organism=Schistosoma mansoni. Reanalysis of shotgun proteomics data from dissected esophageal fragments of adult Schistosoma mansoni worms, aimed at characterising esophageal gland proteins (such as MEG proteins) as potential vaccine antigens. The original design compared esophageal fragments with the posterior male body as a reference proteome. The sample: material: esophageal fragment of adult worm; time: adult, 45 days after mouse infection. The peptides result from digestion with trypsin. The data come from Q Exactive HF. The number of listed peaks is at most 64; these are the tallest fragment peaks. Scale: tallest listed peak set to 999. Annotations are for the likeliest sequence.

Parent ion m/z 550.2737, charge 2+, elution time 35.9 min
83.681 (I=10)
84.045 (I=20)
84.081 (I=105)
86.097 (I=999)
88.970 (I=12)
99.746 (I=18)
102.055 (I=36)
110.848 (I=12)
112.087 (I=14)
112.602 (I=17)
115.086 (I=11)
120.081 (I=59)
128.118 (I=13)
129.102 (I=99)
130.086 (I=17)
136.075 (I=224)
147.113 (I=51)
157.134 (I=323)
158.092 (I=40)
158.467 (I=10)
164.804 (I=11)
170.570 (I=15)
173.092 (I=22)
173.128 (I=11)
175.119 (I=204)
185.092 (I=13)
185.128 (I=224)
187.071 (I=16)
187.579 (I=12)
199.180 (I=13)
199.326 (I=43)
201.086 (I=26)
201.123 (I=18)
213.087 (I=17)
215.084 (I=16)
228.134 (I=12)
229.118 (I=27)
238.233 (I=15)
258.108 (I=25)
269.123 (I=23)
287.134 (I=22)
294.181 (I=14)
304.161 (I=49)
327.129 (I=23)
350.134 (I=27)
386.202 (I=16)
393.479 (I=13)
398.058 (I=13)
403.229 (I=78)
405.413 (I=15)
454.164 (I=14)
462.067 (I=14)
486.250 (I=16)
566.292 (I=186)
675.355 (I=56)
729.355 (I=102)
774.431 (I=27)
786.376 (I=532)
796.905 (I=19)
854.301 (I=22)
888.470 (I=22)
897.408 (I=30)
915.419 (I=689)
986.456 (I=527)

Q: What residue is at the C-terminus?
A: R, that is, arginine.

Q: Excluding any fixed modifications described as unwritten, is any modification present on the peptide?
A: Negative.

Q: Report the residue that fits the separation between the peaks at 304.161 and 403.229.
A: Gap: 99.068 | Match: valine (V) | Residue mass: 99.068

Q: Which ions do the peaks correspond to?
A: y1 175.12, y2 304.16, y3 403.23, y4 566.29, y5 729.36, y6 786.38, y7 915.42, y8 986.46, b2 185.13, y1-NH3 158.09, y2-NH3 287.13, y3-NH3 386.20, y7-H2O 897.41, a2 157.13, internal-AE-CO 173.09, internal-EG 187.07, internal-AE 201.09, internal-VE-CO 201.12, internal-VE 229.12, internal-AEG 258.11, internal-EGY 350.13, imm. E-H2O 84.05, imm. L/I 86.10, imm. E 102.06, imm. R-NH3 112.09, imm. Y 136.08

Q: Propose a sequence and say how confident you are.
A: IAEGYYVER, probability 0.99

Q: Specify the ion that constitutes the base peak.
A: m/z 86.097 is due to imm. L/I, that is, the immonium ion of leucine or isoleucine.

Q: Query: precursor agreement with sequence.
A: By calculation the m/z is 550.2746, which means an error of -1.6 ppm.

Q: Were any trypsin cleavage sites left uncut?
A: Zero missed sites.

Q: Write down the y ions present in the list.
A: y1, y2, y3, y4, y5, y6, y7 and y8.